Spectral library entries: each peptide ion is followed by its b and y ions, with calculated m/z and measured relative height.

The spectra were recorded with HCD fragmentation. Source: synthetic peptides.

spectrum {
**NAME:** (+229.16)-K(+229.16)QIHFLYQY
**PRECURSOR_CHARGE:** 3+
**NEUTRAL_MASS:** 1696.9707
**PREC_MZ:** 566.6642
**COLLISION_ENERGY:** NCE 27
"Product m/z","int","label"
"182.081","9","y1"
"310.140","6","y2"
"414.789","4","b3++"
"473.203","3","y3"
"483.318","39","b4++"
"556.853","60","b5++"
"613.395","100","b6++"
"694.926","69","b7++"
"758.956","22","b8++"
"828.571","1","b3"
}

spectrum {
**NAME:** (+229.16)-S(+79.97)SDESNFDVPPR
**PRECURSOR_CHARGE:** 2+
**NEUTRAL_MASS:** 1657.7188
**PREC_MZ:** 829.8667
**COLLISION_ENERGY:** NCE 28
"Product m/z","int","label"
"175.119","8","y1"
"272.172","5","y2"
"369.224","40","y3"
"397.169","7","b1"
"468.293","100","y4"
"583.320","2","y5"
"599.228","10","b3"
"728.270","3","b4"
"730.388","4","y6"
"929.345","2","b6"
"931.463","6","y8"
"1060.506","10","y9"
"1175.533","2","y10"
"1191.440","17","b8"
"1262.565","6","y11"
"1290.509","8","b9"
}

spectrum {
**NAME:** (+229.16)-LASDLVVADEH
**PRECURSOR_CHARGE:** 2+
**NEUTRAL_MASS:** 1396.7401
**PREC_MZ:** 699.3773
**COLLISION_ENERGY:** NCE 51
"Product m/z","int","label"
"156.077","100","y1"
"285.119","4","y2"
"343.254","30","b1"
"400.146","2","y3"
"414.291","15","b2"
"501.323","7","b3"
"616.350","99","b4"
"729.434","17","b5"
"828.503","4","b6"
}

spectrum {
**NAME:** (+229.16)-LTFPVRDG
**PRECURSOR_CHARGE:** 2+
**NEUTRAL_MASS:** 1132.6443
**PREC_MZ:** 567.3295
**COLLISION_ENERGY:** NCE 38
"Product m/z","int","label"
"191.066","7","y2"
"343.254","34","b1"
"347.167","6","y3"
"444.302","31","b2"
"446.236","2","y4"
"472.300","22","b6++"
"529.813","33","b7++"
"543.289","19","y5"
"591.370","100","b3"
"688.423","5","b4"
"690.357","14","y6"
"787.492","19","b5"
"791.405","36","y7"
}

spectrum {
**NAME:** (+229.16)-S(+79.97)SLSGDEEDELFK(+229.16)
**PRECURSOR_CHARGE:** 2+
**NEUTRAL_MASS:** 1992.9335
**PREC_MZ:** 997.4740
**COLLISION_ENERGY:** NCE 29
"Product m/z","int","label"
"376.276","100","y1"
"397.169","57","b1"
"484.201","8","b2"
"523.344","55","y2"
"597.285","19","b3"
"636.428","37","y3"
"684.317","6","b4"
"765.471","86","y4"
"856.365","43","b6"
"880.498","26","y5"
"1009.540","23","y6"
"1114.450","9","b8"
"1138.583","63","y7"
"1229.477","22","b9"
"1253.610","11","y8"
"1310.631","33","y9"
"1358.520","10","b10"
"1397.663","31","y10"
"1510.747","12","y11"
"1597.779","30","y12"
}

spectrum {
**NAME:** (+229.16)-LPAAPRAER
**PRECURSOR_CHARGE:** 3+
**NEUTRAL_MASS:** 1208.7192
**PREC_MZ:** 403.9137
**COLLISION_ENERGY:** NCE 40
"Product m/z","int","label"
"175.119","77","y1"
"304.162","3","y2"
"314.680","6","y5++"
"343.254","100","b1"
"350.198","3","y6++"
"375.199","15","y3"
"385.717","4","y7++"
"418.271","3","b6++"
"434.243","56","y8++"
"440.307","14","b2"
"511.344","44","b3"
"582.381","8","b4"
"628.353","3","y5"
"699.390","2","y6"
"770.427","2","y7"
"867.480","6","y8"
}

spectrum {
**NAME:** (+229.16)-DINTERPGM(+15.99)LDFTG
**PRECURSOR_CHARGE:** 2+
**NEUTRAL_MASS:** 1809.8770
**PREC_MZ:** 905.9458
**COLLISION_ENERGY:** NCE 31
"Product m/z","int","label"
"177.087","7","y2"
"324.155","4","y3"
"345.197","49","b1"
"458.281","18","b2"
"556.799","3","b8++"
"572.324","11","b3"
"630.316","3","b9++"
"673.372","10","b4"
"686.858","4","b10++"
"744.372","100","b11++"
"802.414","22","b5"
"817.906","10","b12++"
"868.430","12","b13++"
"958.516","12","b6"
"1009.477","4","y9"
"1138.520","3","y10"
"1239.567","3","y11"
"1353.610","6","y12"
"1466.694","3","y13"
}

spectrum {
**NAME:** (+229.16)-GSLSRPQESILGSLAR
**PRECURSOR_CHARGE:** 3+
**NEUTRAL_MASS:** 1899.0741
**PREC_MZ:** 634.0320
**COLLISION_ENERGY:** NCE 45
"Product m/z","int","label"
"175.119","100","y1"
"246.156","10","y2"
"287.192","8","b1"
"359.240","5","y3"
"365.235","2","y7++"
"365.724","8","b5++"
"374.224","36","b2"
"446.272","6","y4"
"478.280","4","b7++"
"487.308","39","b3"
"503.294","29","y5"
"542.801","10","b8++"
"574.340","23","b4"
"585.828","4","y11++"
"586.317","42","b9++"
"616.378","31","y6"
"642.859","29","b10++"
"699.401","15","b11++"
"707.394","2","y13++"
"727.912","33","b12++"
"729.462","13","y7"
"771.428","14","b13++"
"816.494","33","y8"
"827.494","4","b6"
"863.488","6","b15++"
"945.536","19","y9"
"1073.595","9","y10"
"1084.595","4","b8"
"1170.648","52","y11"
"1284.711","5","b10"
"1454.816","2","b12"
"1541.849","2","b13"
}

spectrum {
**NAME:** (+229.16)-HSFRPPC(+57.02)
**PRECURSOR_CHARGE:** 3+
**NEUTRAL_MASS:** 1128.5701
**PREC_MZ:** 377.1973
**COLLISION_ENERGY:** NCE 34
"Product m/z","int","label"
"179.048","31","y1"
"184.118","89","b1++"
"227.634","15","b2++"
"276.101","81","y2"
"367.229","100","b1"
"373.154","84","y3"
"379.219","71","b4++"
"427.745","49","b5++"
"454.261","42","b2"
"476.272","5","b6++"
"529.255","65","y4"
"601.330","9","b3"
"676.324","43","y5"
"763.356","28","y6"
}

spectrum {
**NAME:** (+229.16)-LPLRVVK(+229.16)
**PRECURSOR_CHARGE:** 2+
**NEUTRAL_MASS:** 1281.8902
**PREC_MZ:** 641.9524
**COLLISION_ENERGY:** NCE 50
"Product m/z","int","label"
"343.254","100","b1"
"376.276","51","y1"
"422.303","3","y5++"
"440.307","14","b2"
"470.829","3","y6++"
"475.344","27","y2"
"553.391","10","b3"
"574.413","15","y3"
"709.492","13","b4"
"808.561","2","b5"
"940.651","8","y6"
}

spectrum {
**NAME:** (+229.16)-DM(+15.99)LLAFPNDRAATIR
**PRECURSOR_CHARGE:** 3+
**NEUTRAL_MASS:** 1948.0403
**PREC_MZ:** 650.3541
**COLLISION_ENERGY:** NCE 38
"Product m/z","int","label"
"175.119","100","y1"
"344.217","88","y6++"
"345.197","41","b1"
"401.730","6","y7++"
"460.288","6","y4"
"492.233","12","b2"
"507.278","24","y9++"
"531.325","24","y5"
"580.812","6","y10++"
"605.317","29","b3"
"616.331","18","y11++"
"672.873","12","y12++"
"687.426","6","y6"
"718.401","12","b4"
"729.415","12","y13++"
"789.438","18","b5"
}

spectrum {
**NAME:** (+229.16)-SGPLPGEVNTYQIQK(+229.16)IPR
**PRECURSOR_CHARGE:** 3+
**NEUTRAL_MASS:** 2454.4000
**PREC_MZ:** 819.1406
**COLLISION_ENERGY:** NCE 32
"Product m/z","int","label"
"175.119","8","y1"
"272.172","41","y2"
"317.202","31","b1"
"371.760","5","y4++"
"374.224","27","b2"
"385.256","12","y3"
"435.790","7","y5++"
"471.276","4","b3"
"492.332","7","y6++"
"556.361","34","y7++"
"584.361","100","b4"
"637.893","13","y8++"
"681.413","2","b5"
"688.417","12","y9++"
"738.435","6","b6"
"742.514","9","y4"
"745.438","12","y10++"
"794.972","32","y11++"
"867.477","34","b7"
"870.572","17","y5"
"888.004","4","y13++"
"936.531","56","y14++"
"966.546","11","b8"
"983.656","14","y6"
"993.073","3","y15++"
"1036.083","12","b15++"
"1041.599","7","y16++"
"1070.110","15","y17++"
"1080.589","7","b9"
"1092.625","13","b16++"
"1111.715","13","y7"
"1141.151","7","b17++"
"1181.636","6","b10"
"1274.778","6","y8"
"1375.826","3","y9"
"1489.869","4","y10"
}

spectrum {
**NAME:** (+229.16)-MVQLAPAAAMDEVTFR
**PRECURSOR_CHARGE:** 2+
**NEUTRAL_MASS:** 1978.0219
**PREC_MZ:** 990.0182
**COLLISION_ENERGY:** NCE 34
"Product m/z","int","label"
"175.119","17","y1"
"361.211","62","b1"
"423.235","7","y3"
"460.279","52","b2"
"522.303","14","y4"
"588.338","83","b3"
"651.346","48","y5"
"701.422","72","b4"
"766.373","3","y6"
"772.459","97","b5"
"897.413","3","y7"
"940.549","3","b7"
"1011.586","7","b8"
"1039.488","3","y9"
"1082.623","7","b9"
"1110.525","3","y10"
"1207.578","100","y11"
"1278.615","45","y12"
"1328.690","10","b11"
"1391.699","24","y13"
"1457.733","3","b12"
"1519.757","17","y14"
"1618.826","14","y15"
}